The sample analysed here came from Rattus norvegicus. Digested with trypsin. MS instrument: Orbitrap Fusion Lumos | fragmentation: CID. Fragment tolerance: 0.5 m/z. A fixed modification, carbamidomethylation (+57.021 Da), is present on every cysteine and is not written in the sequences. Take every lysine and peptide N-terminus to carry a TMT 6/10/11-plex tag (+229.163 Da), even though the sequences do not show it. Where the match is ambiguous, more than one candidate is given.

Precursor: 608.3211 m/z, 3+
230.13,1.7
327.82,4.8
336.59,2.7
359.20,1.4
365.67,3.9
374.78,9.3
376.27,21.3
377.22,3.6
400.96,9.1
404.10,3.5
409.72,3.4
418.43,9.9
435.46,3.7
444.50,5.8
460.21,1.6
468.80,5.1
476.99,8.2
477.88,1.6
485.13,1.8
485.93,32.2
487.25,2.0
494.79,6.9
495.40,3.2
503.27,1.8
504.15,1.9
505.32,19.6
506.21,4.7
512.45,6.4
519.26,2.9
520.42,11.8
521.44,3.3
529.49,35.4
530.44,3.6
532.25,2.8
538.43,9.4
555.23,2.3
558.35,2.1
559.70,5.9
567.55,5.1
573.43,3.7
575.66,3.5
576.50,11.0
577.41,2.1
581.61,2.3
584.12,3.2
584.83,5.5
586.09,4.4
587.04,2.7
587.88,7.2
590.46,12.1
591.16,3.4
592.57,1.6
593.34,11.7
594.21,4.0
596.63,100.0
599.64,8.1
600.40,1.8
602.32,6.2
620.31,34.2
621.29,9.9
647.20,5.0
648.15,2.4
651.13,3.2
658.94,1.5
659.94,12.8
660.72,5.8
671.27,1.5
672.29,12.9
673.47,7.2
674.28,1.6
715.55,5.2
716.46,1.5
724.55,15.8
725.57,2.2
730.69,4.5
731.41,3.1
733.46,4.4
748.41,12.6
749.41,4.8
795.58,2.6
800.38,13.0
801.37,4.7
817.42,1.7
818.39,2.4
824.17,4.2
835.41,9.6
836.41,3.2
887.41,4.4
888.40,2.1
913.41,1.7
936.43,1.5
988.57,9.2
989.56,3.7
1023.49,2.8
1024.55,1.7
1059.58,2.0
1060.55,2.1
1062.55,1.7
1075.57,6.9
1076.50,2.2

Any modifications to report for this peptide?
No modification to report.

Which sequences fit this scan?
QQSVQSTSQDEK (0.99)

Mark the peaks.
ion	m/z
y4++	374.78
y1	376.27
y1 13C	377.22
y5++	418.43
y6++	468.80
b7-H2O++	485.93
y2-H2O	487.25
b7++	494.79
y2	505.32
y2 13C	506.21
b8-H2O++	529.49
b8++	538.43
b3	573.43
y8++	576.50
b9-H2O++	593.34
y3	620.31
y3 13C	621.29
b10++	659.94
b4	672.29
b4 13C	673.47
b11++ or y11-H2O++	724.55
y11++	733.46
y4	748.41
y4 13C	749.41
b5	800.38
b5 13C	801.37
y5-NH3	818.39
y5	835.41
y5 13C	836.41
b6	887.41
b6 13C	888.40
y6	936.43
b7	988.57
b7 13C	989.56
y7	1023.49
y7 13C	1024.55
b8	1075.57
b8 13C	1076.50

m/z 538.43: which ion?
The peak at m/z 538.43 is assigned to b8++, which represents the first 8 residues (QQSVQSTS), charge 2+.

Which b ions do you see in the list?
b3, b4, b5, b6, b7, b8 and b10.